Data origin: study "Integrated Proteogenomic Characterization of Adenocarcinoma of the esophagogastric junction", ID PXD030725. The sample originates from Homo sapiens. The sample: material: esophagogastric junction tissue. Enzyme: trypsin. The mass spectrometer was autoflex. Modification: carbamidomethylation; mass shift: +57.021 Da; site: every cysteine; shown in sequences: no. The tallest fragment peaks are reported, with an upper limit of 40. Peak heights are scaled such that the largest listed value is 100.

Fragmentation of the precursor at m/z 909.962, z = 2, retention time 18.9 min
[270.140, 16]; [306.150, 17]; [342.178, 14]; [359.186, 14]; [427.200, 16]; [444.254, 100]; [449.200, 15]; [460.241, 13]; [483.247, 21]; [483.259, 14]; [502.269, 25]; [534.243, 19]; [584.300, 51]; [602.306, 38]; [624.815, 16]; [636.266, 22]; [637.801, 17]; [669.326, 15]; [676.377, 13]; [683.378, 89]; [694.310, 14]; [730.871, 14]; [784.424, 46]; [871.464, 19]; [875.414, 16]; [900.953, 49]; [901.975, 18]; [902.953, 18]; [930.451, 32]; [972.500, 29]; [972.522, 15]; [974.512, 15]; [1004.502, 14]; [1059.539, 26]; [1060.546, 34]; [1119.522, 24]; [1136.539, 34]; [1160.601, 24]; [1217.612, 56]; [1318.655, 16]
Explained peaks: y4 (444.254), y7 +PAA (683.378), y8 +T (784.424), y9 +S (871.464), y10 +T (972.522), y11 +S (1059.539), y12 +T (1160.601), y13 +G (1217.612), y14 +T (1318.655), y16++ +AA (730.871), b4 (359.186), b7 +AAT (602.306), b13 (1136.539), b3-H2O (270.140), b6-H2O (483.259), b7-H2O (584.300), b11-H2O (930.451), p-H2O++ (900.953), y11 isotope (1060.546)
Candidate: LSSAAATGTSTSTPAAPTAR (0.99)
Calculated mass: 1817.9119 Da | Organism: Homo sapiens | Order taken from the database: L1-A4, P14-A16, P17-R20